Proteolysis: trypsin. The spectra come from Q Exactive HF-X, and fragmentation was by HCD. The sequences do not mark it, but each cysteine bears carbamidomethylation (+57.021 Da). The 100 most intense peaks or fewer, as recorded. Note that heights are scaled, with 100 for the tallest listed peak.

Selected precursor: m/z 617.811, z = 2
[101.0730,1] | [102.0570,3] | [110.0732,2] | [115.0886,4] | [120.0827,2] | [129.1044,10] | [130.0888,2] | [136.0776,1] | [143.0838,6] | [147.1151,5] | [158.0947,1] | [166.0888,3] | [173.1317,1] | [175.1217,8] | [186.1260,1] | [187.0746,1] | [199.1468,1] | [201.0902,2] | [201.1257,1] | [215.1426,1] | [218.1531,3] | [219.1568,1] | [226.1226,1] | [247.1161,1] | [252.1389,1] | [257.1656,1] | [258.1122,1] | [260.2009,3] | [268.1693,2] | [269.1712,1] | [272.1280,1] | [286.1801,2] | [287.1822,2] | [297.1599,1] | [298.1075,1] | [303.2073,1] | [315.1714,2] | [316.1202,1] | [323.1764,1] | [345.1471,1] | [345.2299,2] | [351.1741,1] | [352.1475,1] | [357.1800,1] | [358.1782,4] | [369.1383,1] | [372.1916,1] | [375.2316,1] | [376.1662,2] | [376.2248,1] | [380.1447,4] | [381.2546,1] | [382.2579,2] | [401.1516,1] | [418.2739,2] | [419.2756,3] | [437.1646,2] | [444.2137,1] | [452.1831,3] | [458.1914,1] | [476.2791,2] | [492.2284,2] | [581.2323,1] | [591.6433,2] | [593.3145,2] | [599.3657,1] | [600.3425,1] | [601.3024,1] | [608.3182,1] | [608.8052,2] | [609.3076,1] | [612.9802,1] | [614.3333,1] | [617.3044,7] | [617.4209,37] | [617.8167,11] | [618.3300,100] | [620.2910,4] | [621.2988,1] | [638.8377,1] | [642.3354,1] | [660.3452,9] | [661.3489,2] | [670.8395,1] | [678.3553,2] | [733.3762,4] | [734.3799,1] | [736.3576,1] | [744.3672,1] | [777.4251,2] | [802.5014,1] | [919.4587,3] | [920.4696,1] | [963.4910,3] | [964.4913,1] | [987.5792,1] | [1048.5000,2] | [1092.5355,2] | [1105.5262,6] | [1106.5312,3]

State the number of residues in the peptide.
The peptide has 11 residues.

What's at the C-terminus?
K, lysine.

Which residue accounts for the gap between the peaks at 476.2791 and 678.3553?
The gap amounts to 202.0762; the matching residue is tryptophan (W) with oxidation at residue mass 202.0742.

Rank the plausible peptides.
AAEGEVW[Oxidation]TDLK (fairly high, 90%)

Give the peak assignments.
- 129.10: y1-H2O
- 660.35: y5-H2O
- 143.08: b2
- 147.12: y1
- 115.09: a2
- 260.20: y2
- 963.49: y8
- 102.06: E immonium
- 661.35: y5-H2O 13C
- 476.28: y4
- 678.36: y5
- 777.43: y6
- 608.81: precursor-H2O++
- 1092.54: y9
- 130.09: y1-NH3
- 298.11: EGE-H2O internal
- 609.31: precursor-H2O++ 13C
- 964.49: y8 13C
- 458.19: b5
- 316.12: EGE internal
- 375.23: y3
- 258.11: AEG internal
- 272.13: b3

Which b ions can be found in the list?
b2, b3 and b5.

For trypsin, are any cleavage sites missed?
None present.

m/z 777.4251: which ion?
Assignment for m/z 777.4251: y6, i.e. the last 6 residues (VWTDLK), charge 1+.